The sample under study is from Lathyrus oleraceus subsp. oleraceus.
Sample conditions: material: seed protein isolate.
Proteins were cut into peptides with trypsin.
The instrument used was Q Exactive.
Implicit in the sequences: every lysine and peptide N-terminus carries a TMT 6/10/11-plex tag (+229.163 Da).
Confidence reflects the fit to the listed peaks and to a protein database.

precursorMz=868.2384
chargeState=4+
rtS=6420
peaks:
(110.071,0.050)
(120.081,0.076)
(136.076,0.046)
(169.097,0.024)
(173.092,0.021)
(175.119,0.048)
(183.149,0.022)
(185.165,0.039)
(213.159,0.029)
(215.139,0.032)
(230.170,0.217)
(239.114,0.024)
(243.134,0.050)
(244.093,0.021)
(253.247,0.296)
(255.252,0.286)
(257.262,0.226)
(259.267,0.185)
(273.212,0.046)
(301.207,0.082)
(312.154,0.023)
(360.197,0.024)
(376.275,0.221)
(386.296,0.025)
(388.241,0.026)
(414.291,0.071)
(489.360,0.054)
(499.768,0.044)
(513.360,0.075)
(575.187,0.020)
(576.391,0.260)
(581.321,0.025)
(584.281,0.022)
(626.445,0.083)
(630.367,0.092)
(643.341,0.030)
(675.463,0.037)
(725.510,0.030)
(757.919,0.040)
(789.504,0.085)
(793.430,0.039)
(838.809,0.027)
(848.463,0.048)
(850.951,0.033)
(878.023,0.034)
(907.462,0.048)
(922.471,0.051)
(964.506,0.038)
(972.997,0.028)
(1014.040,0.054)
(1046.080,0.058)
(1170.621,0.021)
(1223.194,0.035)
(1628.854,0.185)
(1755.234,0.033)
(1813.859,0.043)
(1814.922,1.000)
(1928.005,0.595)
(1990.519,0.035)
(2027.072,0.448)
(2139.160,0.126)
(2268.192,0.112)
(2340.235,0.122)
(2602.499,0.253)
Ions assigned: y1 +K = 376.28; y2 +L = 489.36; y3 +S = 576.39; y4 +V = 675.46; y5 +N = 789.50; b2 +GT = 388.24; b4 +LE = 630.37; b5 +Y = 793.43; b6 +E = 922.47; b10 = 1628.85; b12 +AD = 1814.92; b13 +L = 1928.01; b13^2 = 964.51; b14 +V = 2027.07; b14^2 = 1014.04; b17 +IEA = 2340.24; b17^2 = 1170.62; int. LV-CO = 185.17; int. LV = 213.16; int. TL = 215.14; int. LE = 243.13; int. EN = 244.09; imm(F) = 120.08; imm(Y) = 136.08; intact tag = 230.17
Call: GTLEYESFKDADLVIEAVIENVSLK
Confidence: confident
Competing matches: -
Modified residues: only the fixed ones
Cleavages seen: 14 of 24
Protein match: Peroxisomal fatty acid beta-oxidation multifunctional protein mfp2 (KIW84_014301, A0A9D5GZ09)
Residues: 379-403
Protein's organism: Pisum sativum
Precursor neutral mass: 3468.924 Da